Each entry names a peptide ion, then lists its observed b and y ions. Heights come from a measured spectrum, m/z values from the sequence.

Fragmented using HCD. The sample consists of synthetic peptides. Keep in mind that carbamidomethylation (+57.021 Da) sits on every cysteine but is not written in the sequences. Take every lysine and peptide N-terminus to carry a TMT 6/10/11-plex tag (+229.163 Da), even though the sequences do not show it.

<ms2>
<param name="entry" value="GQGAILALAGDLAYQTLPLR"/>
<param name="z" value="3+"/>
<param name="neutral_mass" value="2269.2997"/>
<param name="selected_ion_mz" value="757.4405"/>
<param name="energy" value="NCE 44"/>
<mzs>656.393 543.309 840.514 769.477 385.256 175.119 890.509 472.272 961.547 1246.679 498.340 599.388 1074.631 727.446 1196.684 1317.716 953.598 415.250 1024.635 287.192 1189.658 1430.800</mzs>
<intensities>100 62 49 39 37 21 15 12 12 11 9 9 9 8 8 6 5 3 3 2 2 1</intensities>
<ion>"b5" "b4" "b7" "b6" "y3" "y1" "y7" "b3" "y8" "y11" "y4" "y5" "y9" "y6" "b11" "y12" "b8" "b2" "b9" "b1" "y10" "y13"</ion>
</ms2>

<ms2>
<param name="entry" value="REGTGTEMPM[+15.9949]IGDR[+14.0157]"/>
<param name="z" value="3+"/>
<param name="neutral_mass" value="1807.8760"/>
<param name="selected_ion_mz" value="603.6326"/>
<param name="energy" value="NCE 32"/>
<mzs>480.751 546.271 189.135 359.681 718.355 810.882 668.315 960.495 474.267 594.798 1091.535 361.183 416.230 621.302 849.396 425.202 365.706 258.161 724.857 193.639 181.095</mzs>
<intensities>100 83 53 45 38 22 17 16 14 14 12 10 9 7 6 5 4 3 3 2 1</intensities>
<ion>"b7^2" "b8^2" "y1" "y6^2" "y6" "b13^2" "b10^2" "b7" "y4" "b9^2" "b8" "y3" "b6^2" "y5" "y7" "y7^2" "b5^2" "b2^2" "b11^2" "b1^2" "y3^2"</ion>
</ms2>

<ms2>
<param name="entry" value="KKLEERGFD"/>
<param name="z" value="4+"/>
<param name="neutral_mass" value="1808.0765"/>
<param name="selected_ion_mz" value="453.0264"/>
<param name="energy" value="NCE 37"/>
<mzs>439.290 396.276 134.045 623.278 315.567 294.218 494.236 353.262 611.835 281.113 865.405 658.431 752.321 491.324 510.331</mzs>
<intensities>100 98 69 49 42 36 33 31 29 27 22 13 13 11 9</intensities>
<ion>"b5^3" "b4^3" "y1" "y5" "b2^3" "b1^2" "y4" "b3^3" "y8^2" "y2" "y7" "b5^2" "y6" "b6^3" "b7^3"</ion>
</ms2>